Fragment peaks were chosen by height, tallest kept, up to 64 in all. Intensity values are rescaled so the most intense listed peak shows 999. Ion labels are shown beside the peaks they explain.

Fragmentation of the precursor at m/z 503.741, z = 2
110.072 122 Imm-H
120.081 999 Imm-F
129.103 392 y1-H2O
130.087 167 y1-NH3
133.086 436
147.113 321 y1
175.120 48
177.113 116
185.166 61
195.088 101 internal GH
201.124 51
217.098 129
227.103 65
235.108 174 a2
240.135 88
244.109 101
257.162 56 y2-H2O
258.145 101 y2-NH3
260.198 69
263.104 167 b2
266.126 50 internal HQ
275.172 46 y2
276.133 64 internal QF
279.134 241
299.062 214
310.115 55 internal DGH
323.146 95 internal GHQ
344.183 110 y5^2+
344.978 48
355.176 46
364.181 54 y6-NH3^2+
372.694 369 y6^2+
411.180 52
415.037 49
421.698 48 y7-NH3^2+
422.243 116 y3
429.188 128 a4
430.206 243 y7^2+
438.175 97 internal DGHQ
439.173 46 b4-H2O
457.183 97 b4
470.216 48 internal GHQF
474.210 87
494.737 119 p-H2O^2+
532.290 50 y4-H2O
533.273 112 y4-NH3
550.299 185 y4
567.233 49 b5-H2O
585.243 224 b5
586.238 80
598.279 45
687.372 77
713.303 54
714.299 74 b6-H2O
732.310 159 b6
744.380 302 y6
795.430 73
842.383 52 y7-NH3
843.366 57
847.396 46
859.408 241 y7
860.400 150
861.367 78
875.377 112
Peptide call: FDGHQFQK
Estimated confidence: very strong
Calculated monoisotopic mass: 1005.4668 Da
Bonds covered: 7 of 7
Measured neutral mass: 1005.467 Da

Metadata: Derived from Homo sapiens. Fragmentation | HCD.